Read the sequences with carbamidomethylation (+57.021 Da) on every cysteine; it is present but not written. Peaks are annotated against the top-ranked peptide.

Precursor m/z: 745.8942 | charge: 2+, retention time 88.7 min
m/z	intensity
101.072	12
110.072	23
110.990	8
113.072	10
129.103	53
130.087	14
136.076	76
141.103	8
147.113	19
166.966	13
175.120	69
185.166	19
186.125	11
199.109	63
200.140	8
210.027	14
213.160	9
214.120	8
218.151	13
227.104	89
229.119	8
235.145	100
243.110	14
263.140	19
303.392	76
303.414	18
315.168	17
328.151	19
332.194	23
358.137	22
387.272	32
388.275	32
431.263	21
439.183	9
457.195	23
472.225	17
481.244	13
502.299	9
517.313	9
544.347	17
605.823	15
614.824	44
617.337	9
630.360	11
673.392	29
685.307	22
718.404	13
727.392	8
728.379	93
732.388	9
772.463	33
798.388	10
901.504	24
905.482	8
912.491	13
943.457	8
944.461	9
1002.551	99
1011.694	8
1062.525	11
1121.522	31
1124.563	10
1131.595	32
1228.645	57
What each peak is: {"y1-H2O": 129.103, "y1-NH3": 130.087, "Y immonium": 136.076, "y1": 147.113, "y2-H2O": 200.140, "y2": 218.151, "a2": 235.145, "b2": 263.140, "y3-NH3": 315.168, "int PET": 328.151, "y3": 332.194, "y4": 431.263, "int PETE": 457.195, "y5": 544.347, "y11-H2O^2": 605.823, "y11^2": 614.824, "y6": 673.392, "int PETEVE": 685.307, "y7": 772.463, "y8": 901.504, "y9": 1002.551, "y10": 1131.595, "y11": 1228.645}
Proposed sequence: YVPETEVEIVNAK - 99%
Modified residues: none; Formula: C67H107N15O23; Theoretical neutral mass: 1489.7664 Da; Intensity explained: 47%; Backbone bonds with an ion: 11 of 12; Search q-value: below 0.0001; Order not shown by the fragments: Y1-V2

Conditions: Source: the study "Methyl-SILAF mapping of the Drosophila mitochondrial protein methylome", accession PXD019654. The material is from Drosophila melanogaster. Proteins were digested with trypsin. Fragmentation technique: HCD.